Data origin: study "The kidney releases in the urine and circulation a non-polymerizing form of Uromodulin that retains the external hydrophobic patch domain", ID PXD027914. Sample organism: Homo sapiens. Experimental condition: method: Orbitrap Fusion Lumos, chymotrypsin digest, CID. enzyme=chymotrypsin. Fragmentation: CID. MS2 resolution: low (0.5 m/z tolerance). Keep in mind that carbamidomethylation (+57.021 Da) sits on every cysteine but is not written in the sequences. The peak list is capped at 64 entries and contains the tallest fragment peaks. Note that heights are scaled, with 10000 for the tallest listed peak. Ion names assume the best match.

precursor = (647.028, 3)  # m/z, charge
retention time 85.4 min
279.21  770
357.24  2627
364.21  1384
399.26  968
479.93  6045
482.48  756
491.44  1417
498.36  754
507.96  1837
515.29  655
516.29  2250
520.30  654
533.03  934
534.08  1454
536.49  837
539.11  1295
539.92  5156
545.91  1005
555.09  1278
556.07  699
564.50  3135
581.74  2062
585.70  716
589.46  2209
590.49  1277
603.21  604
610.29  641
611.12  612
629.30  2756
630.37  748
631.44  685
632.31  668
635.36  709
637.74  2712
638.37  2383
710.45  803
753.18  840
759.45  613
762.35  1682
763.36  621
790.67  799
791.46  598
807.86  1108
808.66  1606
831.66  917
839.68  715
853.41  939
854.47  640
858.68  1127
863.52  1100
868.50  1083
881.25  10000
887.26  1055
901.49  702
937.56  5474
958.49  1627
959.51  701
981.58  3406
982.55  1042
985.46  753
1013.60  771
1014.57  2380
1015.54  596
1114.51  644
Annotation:
520.30,y4
762.35,y6 +IE
958.49,y8 +PV
479.93,y8++
536.49,y9++ +L
868.50,b9
981.58,b10 +L
491.44,b10++
539.92,b11++ +P
589.46,b12++ +V
710.45,b14++ +IE
831.66,b16++ +NK
881.25,b17++ +V
763.36,y6 13C
959.51,y8 13C
982.55,b10 13C
Sequences that fit:
#1 GAGLLKEAQLPVIENKVC | 90%
Calculated monoisotopic mass: 1938.0608 Da | Matched intensity: 39% | Backbone bonds with an ion: 7 of 17 | Source protein: Plasminogen (PLG, P00747) | Location: 712-729 | Protein's organism: Homo sapiens | Neutral mass: 1938.062 Da